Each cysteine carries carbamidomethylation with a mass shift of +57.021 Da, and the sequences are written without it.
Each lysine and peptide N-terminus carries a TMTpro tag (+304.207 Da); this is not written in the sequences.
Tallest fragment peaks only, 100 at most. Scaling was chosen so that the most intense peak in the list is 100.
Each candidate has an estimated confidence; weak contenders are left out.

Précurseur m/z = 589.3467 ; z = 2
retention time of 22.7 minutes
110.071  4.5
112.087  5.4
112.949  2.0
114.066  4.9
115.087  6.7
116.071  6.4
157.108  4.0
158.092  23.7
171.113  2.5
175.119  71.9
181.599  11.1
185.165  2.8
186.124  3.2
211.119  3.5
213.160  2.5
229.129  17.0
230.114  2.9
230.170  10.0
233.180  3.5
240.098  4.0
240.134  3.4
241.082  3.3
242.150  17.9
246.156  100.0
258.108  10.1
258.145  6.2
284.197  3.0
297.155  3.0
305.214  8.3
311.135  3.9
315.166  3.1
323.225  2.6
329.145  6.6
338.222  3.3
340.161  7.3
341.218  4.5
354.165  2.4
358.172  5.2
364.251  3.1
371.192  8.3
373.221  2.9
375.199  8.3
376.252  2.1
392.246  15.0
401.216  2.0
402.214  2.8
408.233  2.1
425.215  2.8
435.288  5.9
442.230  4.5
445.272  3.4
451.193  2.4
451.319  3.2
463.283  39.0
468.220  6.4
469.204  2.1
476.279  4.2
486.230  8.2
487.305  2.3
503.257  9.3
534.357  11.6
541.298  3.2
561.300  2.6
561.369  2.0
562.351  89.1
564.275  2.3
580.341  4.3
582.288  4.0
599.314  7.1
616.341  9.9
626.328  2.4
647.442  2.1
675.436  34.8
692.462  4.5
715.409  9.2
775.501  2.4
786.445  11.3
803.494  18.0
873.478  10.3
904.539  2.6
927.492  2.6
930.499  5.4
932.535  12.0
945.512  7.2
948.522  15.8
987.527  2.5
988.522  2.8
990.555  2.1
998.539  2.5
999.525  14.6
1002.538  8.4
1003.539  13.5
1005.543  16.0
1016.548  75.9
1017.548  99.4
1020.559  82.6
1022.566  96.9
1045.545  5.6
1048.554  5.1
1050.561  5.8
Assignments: [(175.119, "y1 +R"), (246.156, "y2 +A"), (375.199, "y3 +E"), (503.257, "y4 +Q"), (616.341, "y5 +L"), (715.409, "y6 +V"), (786.445, "y7 +A"), (392.246, "b1 +S"), (463.283, "b2 +A"), (562.351, "b3 +V"), (675.436, "b4 +L"), (803.494, "b5 +Q"), (932.535, "b6 +E"), (157.108, "y1-H2O"), (158.092, "y1-NH3"), (229.129, "y2-NH3"), (358.172, "y3-NH3"), (486.230, "y4-NH3"), (599.314, "y5-NH3"), (445.272, "b2-H2O"), (364.251, "a1"), (435.288, "a2"), (534.357, "a3"), (647.442, "a4"), (775.501, "a5"), (904.539, "a6"), (580.341, "prec-H2O(2+)"), (171.113, "int AV"), (185.165, "int VL-CO"), (213.160, "int VL"), (230.114, "int QE-CO"), (240.098, "int QE-H2O"), (242.150, "int LQ"), (258.108, "int QE"), (284.197, "int AVL"), (311.135, "int QEA-H2O"), (329.145, "int QEA"), (341.218, "int VLQ"), (371.192, "int LQE"), (442.230, "int LQEA"), (112.087, "imm(R-NH3)"), (305.214, "whole tag")]
Interpretation: SAVLQEAR
Confidence in the match: secure
Modifications: only the fixed ones
Theoretical neutral mass: 1176.6787 Da
Matched intensity: 50%
Backbone bonds with an ion: 7 of 7
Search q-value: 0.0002
Observed mass: 1176.679 Da
Stretches of unproven order: none

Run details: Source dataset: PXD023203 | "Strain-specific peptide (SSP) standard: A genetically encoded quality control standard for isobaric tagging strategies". This one is from Mus musculus. Sample conditions: material: liver; mixed channels: liver from 8 mouse strains (129S1/SvImJ, A/J, C57BL/6J, CAST/EiJ, NOD/ShiLtJ, NZO/HlLtJ, PWK/PhJ, WSB/EiJ). The digest was prepared with trypsin. Acquired on Orbitrap Eclipse with HCD.